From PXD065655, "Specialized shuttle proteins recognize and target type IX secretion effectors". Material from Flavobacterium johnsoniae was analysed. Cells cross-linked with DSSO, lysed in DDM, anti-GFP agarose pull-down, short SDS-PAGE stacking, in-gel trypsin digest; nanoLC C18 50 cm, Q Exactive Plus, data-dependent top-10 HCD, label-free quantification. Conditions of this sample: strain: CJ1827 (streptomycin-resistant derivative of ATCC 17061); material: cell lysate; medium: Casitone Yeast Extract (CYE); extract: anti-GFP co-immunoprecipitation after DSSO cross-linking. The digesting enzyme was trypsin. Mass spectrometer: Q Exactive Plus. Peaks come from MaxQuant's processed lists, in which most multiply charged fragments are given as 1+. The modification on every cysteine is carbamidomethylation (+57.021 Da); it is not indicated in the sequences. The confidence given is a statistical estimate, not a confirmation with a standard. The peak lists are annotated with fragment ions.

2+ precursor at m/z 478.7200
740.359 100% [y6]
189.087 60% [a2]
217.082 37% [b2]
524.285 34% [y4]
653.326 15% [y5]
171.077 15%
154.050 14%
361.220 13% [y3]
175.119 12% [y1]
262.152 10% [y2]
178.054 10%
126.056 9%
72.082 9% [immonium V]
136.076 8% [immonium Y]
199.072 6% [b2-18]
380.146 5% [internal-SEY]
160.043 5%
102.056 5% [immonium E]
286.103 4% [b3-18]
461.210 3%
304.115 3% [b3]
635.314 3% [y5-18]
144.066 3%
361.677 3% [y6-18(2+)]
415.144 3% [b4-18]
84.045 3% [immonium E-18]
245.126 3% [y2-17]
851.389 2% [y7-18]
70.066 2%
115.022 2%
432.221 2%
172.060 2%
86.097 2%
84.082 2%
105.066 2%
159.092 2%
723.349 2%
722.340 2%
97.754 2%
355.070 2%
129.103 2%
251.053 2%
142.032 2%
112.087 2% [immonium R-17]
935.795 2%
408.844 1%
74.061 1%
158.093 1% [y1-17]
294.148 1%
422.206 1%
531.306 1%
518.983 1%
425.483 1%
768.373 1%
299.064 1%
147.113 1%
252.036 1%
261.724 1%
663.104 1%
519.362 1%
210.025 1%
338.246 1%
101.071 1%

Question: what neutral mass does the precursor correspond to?
The calculation (m/z − 1.00728) × 2 returns 955.425 Da.

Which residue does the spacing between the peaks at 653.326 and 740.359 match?
Between the peaks lies a gap of 87.033, matching serine (S), for which the residue mass is 87.032.

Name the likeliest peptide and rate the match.
SESEYVSR
P(correct): 0.99
Runners-up: none